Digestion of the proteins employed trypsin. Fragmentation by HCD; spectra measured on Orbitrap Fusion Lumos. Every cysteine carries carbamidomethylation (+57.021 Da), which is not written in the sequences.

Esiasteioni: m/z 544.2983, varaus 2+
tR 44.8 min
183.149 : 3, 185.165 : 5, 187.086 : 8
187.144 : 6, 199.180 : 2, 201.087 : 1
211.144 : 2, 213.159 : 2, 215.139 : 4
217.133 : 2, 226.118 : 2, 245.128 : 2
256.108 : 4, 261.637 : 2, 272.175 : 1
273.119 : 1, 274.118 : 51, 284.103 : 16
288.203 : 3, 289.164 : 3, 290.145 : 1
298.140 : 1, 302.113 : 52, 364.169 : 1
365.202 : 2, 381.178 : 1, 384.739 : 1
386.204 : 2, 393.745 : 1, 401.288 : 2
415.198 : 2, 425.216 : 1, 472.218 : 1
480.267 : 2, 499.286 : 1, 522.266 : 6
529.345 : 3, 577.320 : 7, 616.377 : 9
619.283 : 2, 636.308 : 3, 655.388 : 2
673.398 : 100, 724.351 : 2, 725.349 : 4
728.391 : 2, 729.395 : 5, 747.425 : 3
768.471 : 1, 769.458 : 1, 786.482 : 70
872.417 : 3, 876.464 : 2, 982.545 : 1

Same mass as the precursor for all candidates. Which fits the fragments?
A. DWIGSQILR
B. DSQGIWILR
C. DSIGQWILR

DWIGSQILR, candidate A. b and y ions matched: 10 for A, 2 for B and 2 for C.

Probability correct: 0.99
Ion assignments:
673.398 y6
786.482 y7
302.113 b2
274.118 a2
284.103 b2-H2O
616.377 y5
529.345 y4
288.203 y2
415.198 b3
655.388 y6-H2O
401.288 y3
386.204 int(IGSQ)
384.739 y7-H2O^2
769.458 y7-NH3
768.471 y7-H2O
393.745 y7^2
273.119 int(GSQ)
472.218 b4